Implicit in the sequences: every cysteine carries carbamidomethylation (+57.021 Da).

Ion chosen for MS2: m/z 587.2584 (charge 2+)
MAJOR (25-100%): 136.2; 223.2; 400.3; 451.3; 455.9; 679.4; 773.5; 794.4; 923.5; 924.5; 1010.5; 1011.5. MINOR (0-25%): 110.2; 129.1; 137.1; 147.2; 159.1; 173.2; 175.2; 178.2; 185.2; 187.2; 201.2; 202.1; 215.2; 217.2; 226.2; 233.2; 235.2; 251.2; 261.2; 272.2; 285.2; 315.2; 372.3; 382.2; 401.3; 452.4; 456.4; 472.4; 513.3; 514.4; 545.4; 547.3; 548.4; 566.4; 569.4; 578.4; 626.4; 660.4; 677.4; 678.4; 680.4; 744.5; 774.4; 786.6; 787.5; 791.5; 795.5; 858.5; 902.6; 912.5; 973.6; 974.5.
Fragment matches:
y1 175.2
a2 223.2
b2-H2O 233.2
b2 251.2
y3 451.3
y3 iso1 452.4
y4 566.4
parent-H2O^2 578.4
y5 679.4
y5 iso1 680.4
y6 794.4
y6 iso1 795.5
y7 923.5
y7 iso1 924.5
y8 1010.5
y8 iso1 1011.5
Putative peptide: YSEDLDFER
Estimated confidence: very strong
Elemental formula: C51H72N12O20; Monoisotopic mass: 1172.4986 Da; Intensity explained: 37%; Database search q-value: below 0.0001; Species: Nitrosopumilus maritimus; Measured neutral mass: 1172.502 Da

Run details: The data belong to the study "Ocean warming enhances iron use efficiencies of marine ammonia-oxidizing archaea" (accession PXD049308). In terms of species, the sample is from Nitrosopumilus maritimus SCM1. Sample conditions: strain: SCM1; material: whole cells; medium: trace metal clean medium with 1 mM ammonia. The proteins underwent trypsin digestion. Instrument used: Orbitrap Fusion. The fragment scans are low resolution (about ±0.5 m/z).